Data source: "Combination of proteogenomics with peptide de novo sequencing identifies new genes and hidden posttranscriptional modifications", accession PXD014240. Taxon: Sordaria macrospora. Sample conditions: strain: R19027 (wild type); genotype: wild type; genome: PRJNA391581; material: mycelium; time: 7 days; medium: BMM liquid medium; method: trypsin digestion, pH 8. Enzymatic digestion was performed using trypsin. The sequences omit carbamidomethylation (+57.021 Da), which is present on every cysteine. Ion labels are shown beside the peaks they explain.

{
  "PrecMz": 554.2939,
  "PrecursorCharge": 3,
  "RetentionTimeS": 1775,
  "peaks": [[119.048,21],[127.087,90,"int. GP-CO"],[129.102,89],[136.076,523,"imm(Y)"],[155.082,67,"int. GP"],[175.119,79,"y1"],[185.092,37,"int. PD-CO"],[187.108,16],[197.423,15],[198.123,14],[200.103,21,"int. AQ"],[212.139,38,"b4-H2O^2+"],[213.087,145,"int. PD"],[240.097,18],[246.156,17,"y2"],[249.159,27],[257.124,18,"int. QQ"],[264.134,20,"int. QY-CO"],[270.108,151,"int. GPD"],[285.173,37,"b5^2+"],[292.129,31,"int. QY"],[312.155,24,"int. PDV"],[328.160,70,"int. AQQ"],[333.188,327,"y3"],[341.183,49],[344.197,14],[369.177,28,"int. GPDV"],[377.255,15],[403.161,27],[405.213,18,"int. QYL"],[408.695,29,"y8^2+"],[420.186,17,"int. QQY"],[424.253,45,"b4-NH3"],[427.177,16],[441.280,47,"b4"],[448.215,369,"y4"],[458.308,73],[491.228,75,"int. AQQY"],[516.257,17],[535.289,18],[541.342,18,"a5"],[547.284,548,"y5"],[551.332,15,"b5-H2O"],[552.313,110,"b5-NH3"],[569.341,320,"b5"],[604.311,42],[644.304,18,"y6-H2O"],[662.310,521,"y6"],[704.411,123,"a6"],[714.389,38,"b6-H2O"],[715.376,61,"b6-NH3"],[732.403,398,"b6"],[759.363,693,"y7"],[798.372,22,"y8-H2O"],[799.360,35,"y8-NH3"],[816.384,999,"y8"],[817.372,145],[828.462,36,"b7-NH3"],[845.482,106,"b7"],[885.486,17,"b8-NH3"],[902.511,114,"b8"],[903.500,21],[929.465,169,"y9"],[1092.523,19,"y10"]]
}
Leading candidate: KIAQQYLGPDVDSAR
Est. probability: 99%
Lower-ranked matches: none close
Elemental formula: C72H117N21O24; Error: +1.1 ppm; Intensity explained: 91%; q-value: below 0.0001; Measured neutral mass: 1659.860 Da